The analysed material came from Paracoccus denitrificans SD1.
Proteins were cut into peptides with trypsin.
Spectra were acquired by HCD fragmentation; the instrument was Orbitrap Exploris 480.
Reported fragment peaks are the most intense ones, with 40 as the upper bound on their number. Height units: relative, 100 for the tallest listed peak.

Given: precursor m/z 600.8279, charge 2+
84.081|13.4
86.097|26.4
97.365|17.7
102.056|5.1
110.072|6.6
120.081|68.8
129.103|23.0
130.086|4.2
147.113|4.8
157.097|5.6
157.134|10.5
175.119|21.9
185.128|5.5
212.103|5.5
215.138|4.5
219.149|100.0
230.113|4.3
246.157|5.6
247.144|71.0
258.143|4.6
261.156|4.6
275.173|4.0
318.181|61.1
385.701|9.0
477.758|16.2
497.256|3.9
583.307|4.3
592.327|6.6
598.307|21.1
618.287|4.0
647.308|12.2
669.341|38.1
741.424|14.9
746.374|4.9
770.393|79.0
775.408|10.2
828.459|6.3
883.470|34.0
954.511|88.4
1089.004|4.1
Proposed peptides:
  FVALTATNHAR | 99%
Molecular formula: C53H85N17O15
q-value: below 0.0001
Protein's organism: Paracoccus denitrificans
Stretches of unproven order: F1-V2, N8-H9
Assignments:
86.097  immonium L/I
110.072  immonium H
120.081  immonium F
157.134  int. AL-CO
175.119  y1
185.128  int. AL
215.138  int. LT
219.149  a2
246.157  y2
247.144  b2
318.181  b3
385.701  y7 2+
477.758  y9 2+
497.256  y4
598.307  y5
669.341  y6
770.393  y7
883.470  y8
954.511  y9